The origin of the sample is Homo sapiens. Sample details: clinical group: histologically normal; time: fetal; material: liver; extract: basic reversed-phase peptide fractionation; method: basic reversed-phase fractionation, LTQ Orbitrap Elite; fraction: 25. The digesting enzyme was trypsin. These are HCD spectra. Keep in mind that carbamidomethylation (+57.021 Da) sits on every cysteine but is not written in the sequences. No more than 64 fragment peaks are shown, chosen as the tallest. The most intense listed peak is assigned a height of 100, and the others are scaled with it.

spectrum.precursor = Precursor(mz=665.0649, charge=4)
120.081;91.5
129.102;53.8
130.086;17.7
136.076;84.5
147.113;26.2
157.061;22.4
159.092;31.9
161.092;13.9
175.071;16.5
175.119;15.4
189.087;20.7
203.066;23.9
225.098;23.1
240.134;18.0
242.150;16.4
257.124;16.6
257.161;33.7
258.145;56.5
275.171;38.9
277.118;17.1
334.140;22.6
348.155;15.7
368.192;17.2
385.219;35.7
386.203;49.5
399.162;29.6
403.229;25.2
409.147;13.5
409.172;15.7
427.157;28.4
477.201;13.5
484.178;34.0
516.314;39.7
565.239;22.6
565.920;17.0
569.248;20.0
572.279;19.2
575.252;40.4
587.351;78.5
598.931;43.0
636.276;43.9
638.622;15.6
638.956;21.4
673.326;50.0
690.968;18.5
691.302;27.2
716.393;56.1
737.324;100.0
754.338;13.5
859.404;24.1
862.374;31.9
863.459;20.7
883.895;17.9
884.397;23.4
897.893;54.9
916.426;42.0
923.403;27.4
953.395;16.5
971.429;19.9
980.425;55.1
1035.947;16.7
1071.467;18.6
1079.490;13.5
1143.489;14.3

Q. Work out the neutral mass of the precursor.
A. It comes to 2656.230 Da, via (m/z − 1.00728) × 4.

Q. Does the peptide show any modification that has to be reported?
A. None to report.

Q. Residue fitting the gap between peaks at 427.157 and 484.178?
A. The match is glycine (G): gap 57.021, residue mass 57.021.

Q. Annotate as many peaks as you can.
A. y1 = 147.113, y2 = 275.171, y3 = 403.229, y4 = 516.314, y5 = 587.351, y6 = 716.393, y7 = 863.459, b2 = 203.066, b4 = 427.157, b5 = 484.178, b9 = 953.395, b9(2+) = 477.201, b14(2+) = 754.338, b16(2+) = 862.374, b16(3+) = 575.252, b17(2+) = 897.893, b17(3+) = 598.931, b18(2+) = 971.429, b19(2+) = 1035.947, b19(3+) = 690.968, b20(2+) = 1071.467, y1-18 = 129.102, y1-17 = 130.086, y2-18 = 257.161, y2-17 = 258.145, y3-18 = 385.219, y3-17 = 386.203, b4-18 = 409.147, a2 = 175.071, a4 = 399.162, internal-SH = 225.098, internal-LQ = 242.150, internal-QQ = 257.124, internal-FE = 277.118, internal-EAF = 348.155, imm F = 120.081, b19(3+) iso1 = 691.302

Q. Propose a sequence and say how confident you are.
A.
1) SDSHGPKEDGGFRHSEAFEALQQK	0.99

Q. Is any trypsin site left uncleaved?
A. 2, namely after K7 and R13.

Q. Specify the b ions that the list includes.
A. b2, b4, b5, b9, b14, b16, b17, b18, b19 and b20.

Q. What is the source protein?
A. Cytoskeleton-associated protein 4 (CKAP4, Q07065), residues 382 to 405.